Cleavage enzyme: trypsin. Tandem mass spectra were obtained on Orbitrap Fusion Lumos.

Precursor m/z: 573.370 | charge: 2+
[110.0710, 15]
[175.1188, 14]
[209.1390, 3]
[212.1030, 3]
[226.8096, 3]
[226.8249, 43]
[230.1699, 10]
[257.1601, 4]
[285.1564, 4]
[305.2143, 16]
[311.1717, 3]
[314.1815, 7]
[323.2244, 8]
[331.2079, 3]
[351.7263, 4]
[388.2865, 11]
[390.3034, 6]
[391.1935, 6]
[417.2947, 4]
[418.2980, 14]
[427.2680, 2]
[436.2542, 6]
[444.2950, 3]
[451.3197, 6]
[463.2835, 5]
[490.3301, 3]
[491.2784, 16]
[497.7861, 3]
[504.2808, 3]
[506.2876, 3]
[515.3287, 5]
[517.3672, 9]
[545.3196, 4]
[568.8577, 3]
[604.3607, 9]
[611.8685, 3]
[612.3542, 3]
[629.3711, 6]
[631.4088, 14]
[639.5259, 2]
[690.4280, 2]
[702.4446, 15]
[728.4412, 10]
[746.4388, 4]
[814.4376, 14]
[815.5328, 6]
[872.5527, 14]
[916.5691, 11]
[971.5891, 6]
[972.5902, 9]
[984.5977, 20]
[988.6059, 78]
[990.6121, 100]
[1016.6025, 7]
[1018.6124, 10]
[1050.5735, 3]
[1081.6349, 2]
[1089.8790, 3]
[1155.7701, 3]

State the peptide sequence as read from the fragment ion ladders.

The neutral mass of the precursor (m/z 573.370, 2+) is 1144.725 Da.

y series, reading in from the C-terminus, initial value water plus a proton (19.018):
y1 175.1188: +156.1010 = R
y 331.2079: +156.0891 = perhaps R, or G + V (order unknown)
y 444.2950: +113.0871 = L/I
y 515.3287: +71.0337 = A
y 629.3711: +114.0424 = N
y 728.4412: +99.0701 = V
Subtract the last y ion from the whole peptide (MH+): 417.29 = L/I with the terminal +304.21

b ladder from the N-terminus, baseline proton = 1.007:
b1 418.2980: +417.2907 = L/I with the terminal +304.21
b2 517.3672: +99.0692 = V
b3 631.4088: +114.0416 = N
b4 702.4446: +71.0358 = A
b5 815.5328: +113.0882 = L/I
b6 872.5527: +57.0199 = G
End of the b ladder to MH+ - H2O: 255.17 = perhaps R + V (order unknown)

Given the precursor mass, the b ion at 872.5527 and the y ion at 175.1188 break bonds that are 99.07 apart: V

The match is the peptide [TMTpro]-LVNALGVR. Its calculated mass is 1144.725 Da. The mass differences alone cannot distinguish L from I.

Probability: 99%
Peaks accounted for:
y_1: 175.12
y_3: 331.21
y_4: 444.30
y_5: 515.33
y_6: 629.37
y_7: 728.44
b_1: 418.30
b_2: 517.37
b_3: 631.41
b_4: 702.44
b_5: 815.53
b_6: 872.55
y_2-NH3: 257.16
y_3-NH3: 314.18
y_4-NH3: 427.27
a_1: 390.30
internal-VNA: 285.16
tag ion: 305.21